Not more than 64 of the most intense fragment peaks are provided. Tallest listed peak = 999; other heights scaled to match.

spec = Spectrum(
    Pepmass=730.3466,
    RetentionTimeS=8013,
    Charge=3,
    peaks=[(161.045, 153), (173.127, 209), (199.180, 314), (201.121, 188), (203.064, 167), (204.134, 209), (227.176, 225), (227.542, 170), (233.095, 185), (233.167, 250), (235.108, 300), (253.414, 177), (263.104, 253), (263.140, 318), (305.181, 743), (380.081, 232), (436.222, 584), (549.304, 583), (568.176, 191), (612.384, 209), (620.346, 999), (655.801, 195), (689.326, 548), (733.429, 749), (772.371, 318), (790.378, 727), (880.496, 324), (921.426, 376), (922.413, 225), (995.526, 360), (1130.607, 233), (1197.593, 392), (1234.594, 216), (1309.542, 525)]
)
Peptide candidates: {"KADC(cam)TITMADSDFLALMTGK": "99%"}
Precursor error: -1.6 ppm
Observed mass: 2188.018 Da
Order not shown by the fragments: K1-I6, D10-S11, G19-K20
Peak assignments:
- y2, 204.134
- int. TM, 233.095
- int. DF-CO, 235.108
- int. DF, 263.104
- y3, 305.181
- y4, 436.222
- y5, 549.304
- y6, 620.346
- b6, 689.326
- y7, 733.429
- b7-H2O, 772.371
- b7, 790.378
- y8, 880.496
- b8, 921.426
- y9, 995.526
- y11, 1197.593
- b12, 1309.542

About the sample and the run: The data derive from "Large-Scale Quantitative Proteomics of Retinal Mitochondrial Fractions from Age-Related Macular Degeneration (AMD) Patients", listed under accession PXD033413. Taxonomy: Homo sapiens. Sample conditions: material: retinal pigment epithelium, organelle-enriched fraction; clinical group: early AMD (Minnesota Grading System stage 2). Peptides were produced with trypsin as the protease. The instrument was Orbitrap Fusion Lumos.